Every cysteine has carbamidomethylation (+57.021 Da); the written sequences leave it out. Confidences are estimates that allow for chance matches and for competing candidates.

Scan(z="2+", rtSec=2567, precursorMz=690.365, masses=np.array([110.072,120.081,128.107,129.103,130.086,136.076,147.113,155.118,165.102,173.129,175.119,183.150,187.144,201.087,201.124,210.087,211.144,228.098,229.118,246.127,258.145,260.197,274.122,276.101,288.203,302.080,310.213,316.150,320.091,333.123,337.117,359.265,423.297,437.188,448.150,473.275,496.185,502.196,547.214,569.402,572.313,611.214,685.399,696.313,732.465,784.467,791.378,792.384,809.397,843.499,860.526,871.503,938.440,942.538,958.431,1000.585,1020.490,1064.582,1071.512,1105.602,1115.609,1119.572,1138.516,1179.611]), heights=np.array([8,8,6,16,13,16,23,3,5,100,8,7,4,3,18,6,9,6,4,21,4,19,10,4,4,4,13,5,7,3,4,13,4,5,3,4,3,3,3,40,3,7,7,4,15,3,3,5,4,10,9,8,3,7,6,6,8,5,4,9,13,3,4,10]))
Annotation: 147.113 is y1 +K, 260.197 is y2 +I, 359.265 is y3 +V, 569.402 is y5 +PI, 732.465 is y6 +Y, 860.526 is y7 +Q, 1064.582 is y9 +GM[Oxidation], 1179.611 is y10 +D, 201.124 is b2 +SI, 316.150 is b3 +D, 129.103 is y1-H2O, 130.086 is y1-NH3, 843.499 is y7-NH3, 1000.585 is y9-CH4SO, 1115.609 is y10-CH4SO, 502.196 is b5-H2O, 173.129 is a2, 183.150 is PI-CO internal, 211.144 is PI internal, 229.118 is ID internal, 276.101 is M[Oxidation]Q internal, 310.213 is PIV internal, 320.091 is DGM[Oxidation] internal, 333.123 is GM[Oxidation]Q internal, 423.297 is PIVI internal, 448.150 is DGM[Oxidation]Q internal, 473.275 is YPIV internal, 496.185 is GM[Oxidation]QY internal, 136.076 is imm. Y
Best match: SIDGM[Oxidation]QYPIVIK 99%
Modifications: oxidation on M5
Monoisotopic mass: 1378.7166 Da
Backbone bonds with an ion: 8 of 11
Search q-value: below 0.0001
From protein: L-2-hydroxyglutarate dehydrogenase, mitochondrial (L2HGDH, Q9H9P8)
Location: 232-243
Taxon: Homo sapiens
Precursor neutral mass: 1378.715 Da

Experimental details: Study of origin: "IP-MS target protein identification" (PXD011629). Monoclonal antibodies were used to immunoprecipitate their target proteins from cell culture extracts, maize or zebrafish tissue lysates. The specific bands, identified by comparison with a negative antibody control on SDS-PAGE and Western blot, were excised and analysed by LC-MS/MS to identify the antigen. Conditions of this sample: material: SDS-PAGE gel band of immunoprecipitate; treatment: immunoprecipitation with monoclonal antibody; extract: antibody pull-down, in-gel digest. Protease: trypsin. Which fragmentation method? HCD.